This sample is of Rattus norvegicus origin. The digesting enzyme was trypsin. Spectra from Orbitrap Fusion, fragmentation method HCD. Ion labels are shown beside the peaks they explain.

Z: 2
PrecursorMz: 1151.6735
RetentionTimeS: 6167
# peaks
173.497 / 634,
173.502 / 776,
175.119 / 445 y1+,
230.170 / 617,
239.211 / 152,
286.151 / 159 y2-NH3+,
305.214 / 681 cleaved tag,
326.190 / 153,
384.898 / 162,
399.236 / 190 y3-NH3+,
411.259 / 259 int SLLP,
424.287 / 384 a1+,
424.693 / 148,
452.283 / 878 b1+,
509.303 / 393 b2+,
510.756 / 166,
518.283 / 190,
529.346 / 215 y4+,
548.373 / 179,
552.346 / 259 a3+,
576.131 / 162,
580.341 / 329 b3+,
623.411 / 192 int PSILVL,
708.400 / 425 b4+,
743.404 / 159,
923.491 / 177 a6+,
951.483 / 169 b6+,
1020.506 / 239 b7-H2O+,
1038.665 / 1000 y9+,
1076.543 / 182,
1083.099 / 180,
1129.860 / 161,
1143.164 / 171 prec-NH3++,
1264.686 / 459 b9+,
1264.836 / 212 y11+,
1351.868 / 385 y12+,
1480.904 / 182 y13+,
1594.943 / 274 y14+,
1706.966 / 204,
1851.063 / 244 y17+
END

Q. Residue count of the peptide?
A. Number of residues: 18.

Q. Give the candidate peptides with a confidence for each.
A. (+304.21)-FGAQNESLLPSILVLLQR
How sure: confident
Competing matches: none

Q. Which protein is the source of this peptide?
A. Coatomer subunit gamma-2 (Copg2, D4ABY2), residues 497 to 514.

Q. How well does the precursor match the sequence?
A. The theoretical m/z is 1151.6763, which gives an error of -2.5 ppm.